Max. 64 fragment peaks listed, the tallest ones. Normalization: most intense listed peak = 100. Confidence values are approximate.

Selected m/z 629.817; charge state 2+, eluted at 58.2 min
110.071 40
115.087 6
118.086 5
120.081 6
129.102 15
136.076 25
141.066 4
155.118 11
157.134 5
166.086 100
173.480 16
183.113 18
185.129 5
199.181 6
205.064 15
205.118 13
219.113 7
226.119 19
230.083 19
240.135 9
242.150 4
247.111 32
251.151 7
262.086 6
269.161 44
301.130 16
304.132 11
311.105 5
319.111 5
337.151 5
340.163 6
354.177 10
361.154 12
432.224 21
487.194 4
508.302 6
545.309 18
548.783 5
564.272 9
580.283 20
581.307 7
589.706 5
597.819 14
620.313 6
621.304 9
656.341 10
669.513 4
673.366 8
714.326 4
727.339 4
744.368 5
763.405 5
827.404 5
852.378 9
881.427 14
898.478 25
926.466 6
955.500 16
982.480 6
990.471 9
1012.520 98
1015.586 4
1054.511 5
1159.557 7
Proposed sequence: VM(ox)GGPQQLYHL
How sure: 99%
Mods: oxidation on M2; Chemical formula: C56H87N15O16S; Calculated mass: 1257.6176 Da; Intensity explained: 63%; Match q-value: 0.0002; Protein's organism: Homo sapiens; Measured neutral mass: 1257.619 Da
Matched peaks:
1012.520 y9
269.161 y2
110.071 immonium H
247.111 b2
898.478 y7
136.076 immonium Y
432.224 y3
580.283 y10 2+
226.119 internal-PQ
545.309 y4
183.113 b2-CH4SO
301.130 internal-YH
955.500 y8
205.064 internal-M(ox)G
597.819 parent-CH4SO 2+
361.154 b4
304.132 b3
354.177 internal-PQQ
656.341 y5-NH3
990.471 b9
621.304 parent-NH3 2+
240.135 b3-CH4SO
564.272 b10 2+
673.366 y5
251.151 y2-H2O
1159.557 y10
340.163 internal-GGPQ
262.086 internal-M(ox)GG
827.404 b8
763.405 b8-CH4SO
714.326 b7
242.150 internal-QL

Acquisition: The sample comes from Homo sapiens. Experimental condition: run type: fraction series; strain: SK-N-MC expressing HLA-A*02:01; material: cells; health: Ewing sarcoma; treatment: interferon gamma; dose: 100 IU/mL; time: 24 h; extract: HLA class I peptides (bb7.2 immunoprecipitation); fraction: 2. The peptides were not produced by a protease digestion step. Note that the data were acquired on Orbitrap Fusion with HCD fragmentation.